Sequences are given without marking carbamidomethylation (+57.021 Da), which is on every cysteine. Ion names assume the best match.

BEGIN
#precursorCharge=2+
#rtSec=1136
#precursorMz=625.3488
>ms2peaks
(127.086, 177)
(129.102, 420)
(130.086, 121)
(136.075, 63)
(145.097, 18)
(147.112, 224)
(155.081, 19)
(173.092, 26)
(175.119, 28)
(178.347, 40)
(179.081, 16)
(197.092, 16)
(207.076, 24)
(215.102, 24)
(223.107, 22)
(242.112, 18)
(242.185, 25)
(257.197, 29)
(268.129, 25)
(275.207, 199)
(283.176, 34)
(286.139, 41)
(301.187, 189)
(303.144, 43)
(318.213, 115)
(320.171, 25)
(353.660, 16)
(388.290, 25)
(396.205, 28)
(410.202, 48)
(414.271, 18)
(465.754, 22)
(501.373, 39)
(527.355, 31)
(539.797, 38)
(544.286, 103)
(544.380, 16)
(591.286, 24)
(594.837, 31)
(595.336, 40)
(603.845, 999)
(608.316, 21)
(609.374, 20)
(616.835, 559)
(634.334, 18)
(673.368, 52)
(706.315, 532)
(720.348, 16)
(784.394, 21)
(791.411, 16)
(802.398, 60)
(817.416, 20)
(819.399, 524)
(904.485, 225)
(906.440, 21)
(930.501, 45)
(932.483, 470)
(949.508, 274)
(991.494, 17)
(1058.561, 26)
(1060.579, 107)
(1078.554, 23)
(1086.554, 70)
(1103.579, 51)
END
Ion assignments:
| m/z | ion |
|---|---|
| 147.112 | y(1) |
| 318.213 | y(2) |
| 544.380 | y(4) |
| 320.171 | b(2) |
| 591.286 | b(5) |
| 706.315 | b(6) |
| 353.660 | b(6)(2+) |
| 819.399 | b(7) |
| 410.202 | b(7)(2+) |
| 932.483 | b(8) |
| 1103.579 | b(9) |
| 129.102 | y(1)-H2O |
| 130.086 | y(1)-NH3 |
| 301.187 | y(2)-NH3 |
| 414.271 | y(3)-NH3 |
| 527.355 | y(4)-NH3 |
| 303.144 | b(2)-NH3 |
| 1086.554 | b(9)-NH3 |
| 904.485 | a(8) |
| 616.835 | prec-NH3(2+) |
| 136.075 | imm. Y |
Candidate peptides:
1. YREAADLIK(carb)K (good, 90%)
Chemical formula: C55H92N16O17; Measured neutral mass: 1248.683 Da; Residues the ladder does not order: Y1-R2, E3-A5

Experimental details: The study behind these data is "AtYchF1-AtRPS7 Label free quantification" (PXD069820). Biological source: Arabidopsis thaliana. The sample: material: whole seedlings; time: 11 days old. The protein sample was treated with trypsin for digestion. The spectra come from Orbitrap Fusion Lumos, and fragmentation was by HCD.